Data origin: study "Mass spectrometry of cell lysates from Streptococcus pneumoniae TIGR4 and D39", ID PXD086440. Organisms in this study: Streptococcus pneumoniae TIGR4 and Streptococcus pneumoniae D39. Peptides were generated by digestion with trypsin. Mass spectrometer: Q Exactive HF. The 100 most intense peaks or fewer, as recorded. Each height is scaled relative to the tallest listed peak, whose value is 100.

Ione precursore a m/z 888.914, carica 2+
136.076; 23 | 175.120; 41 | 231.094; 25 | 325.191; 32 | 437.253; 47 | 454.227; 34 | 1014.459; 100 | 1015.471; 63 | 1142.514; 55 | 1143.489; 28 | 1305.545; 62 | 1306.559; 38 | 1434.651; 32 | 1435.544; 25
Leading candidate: AGLTEYQGNYQDYVR
ID confidence: good, 90%
PTMs: none; Calculated monoisotopic mass: 1775.8115 Da; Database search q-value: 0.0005; From protein: ABC transporter, ATP-binding protein (SPD_1385, A0A0H2ZP78); Residues: 228-242; Order not fixed by the main ion series: A1-T4, E5-Y6, G8-D12, Y13-V14
Annotated peaks: 175.120 [y1] | 437.253 [y3] | 1014.459 [y8] | 1142.514 [y9] | 1434.651 [y11] | 325.191 [b4-H2O] | 454.227 [b5-H2O] | 136.076 [imm Y] | 1015.471 [y8 isotope]